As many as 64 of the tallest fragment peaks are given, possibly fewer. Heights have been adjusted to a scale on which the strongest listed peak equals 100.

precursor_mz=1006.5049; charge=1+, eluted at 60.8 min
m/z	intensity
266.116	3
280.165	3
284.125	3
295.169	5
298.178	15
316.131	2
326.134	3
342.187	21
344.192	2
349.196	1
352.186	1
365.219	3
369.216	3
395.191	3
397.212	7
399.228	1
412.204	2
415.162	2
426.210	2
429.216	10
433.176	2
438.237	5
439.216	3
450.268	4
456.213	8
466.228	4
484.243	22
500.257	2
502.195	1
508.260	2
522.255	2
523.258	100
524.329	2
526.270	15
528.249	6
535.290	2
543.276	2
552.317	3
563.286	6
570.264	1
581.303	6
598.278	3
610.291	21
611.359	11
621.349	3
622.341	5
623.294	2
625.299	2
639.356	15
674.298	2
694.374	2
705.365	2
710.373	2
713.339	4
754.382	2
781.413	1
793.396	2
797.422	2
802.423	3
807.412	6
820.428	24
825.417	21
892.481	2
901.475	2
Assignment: DAPLSPMLY (0.99)
PTMs: none
Elemental formula: C46H71N9O14S
Error: +13.4 ppm
Intensity explained: 74%
Bond coverage: 7 of 8
Protein: Forkhead box protein O3 (FOXO3, O43524)
Position in protein: 340-348
Protein's organism: Homo sapiens
Observed mass: 1005.498 Da
Fragment annotation:
266.116	3	?
280.165	3	internal PLS-H2O
284.125	3	b3+
295.169	5	y2+
298.178	15	internal PLS
316.131	2	internal SPM
326.134	3	?
342.187	21	internal PML
344.192	2	?
349.196	1	?
352.186	1	?
365.219	3	?
369.216	3	a4+
395.191	3	?
397.212	7	b4+
399.228	1	?
412.204	2	?
415.162	2	?
426.210	2	y3+
429.216	10	internal LSPM
433.176	2	?
438.237	5	?
439.216	3	?
450.268	4	?
456.213	8	?
466.228	4	b5-H2O+
484.243	22	b5+
500.257	2	?
502.195	1	?
508.260	2	?
522.255	2	?
523.258	100	y4+
524.329	2	?
526.270	15	internal PLSPM
528.249	6	?
535.290	2	?
543.276	2	?
552.317	3	?
563.286	6	b6-H2O+
570.264	1	?
581.303	6	b6+
598.278	3	?
610.291	21	y5+
611.359	11	?
621.349	3	?
622.341	5	?
623.294	2	?
625.299	2	?
639.356	15	internal PLSPML
674.298	2	?
694.374	2	?
705.365	2	y6-H2O+
710.373	2	?
713.339	4	?
754.382	2	?
781.413	1	?
793.396	2	?
797.422	2	a8+
802.423	3	y7-H2O+
807.412	6	b8-H2O+
820.428	24	y7+
825.417	21	b8+
892.481	2	?
901.475	2	?

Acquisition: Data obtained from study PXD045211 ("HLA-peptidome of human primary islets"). Sample origin: Homo sapiens. Conditions of this sample: material: pancreatic islets; clinical group: non-diabetic donor; treatment: none (untreated); extract: HLA class I-bound peptides (W6/32 immunoprecipitation). The peptides were not produced by a protease digestion step. The mass spectrometer was timsTOF SCP.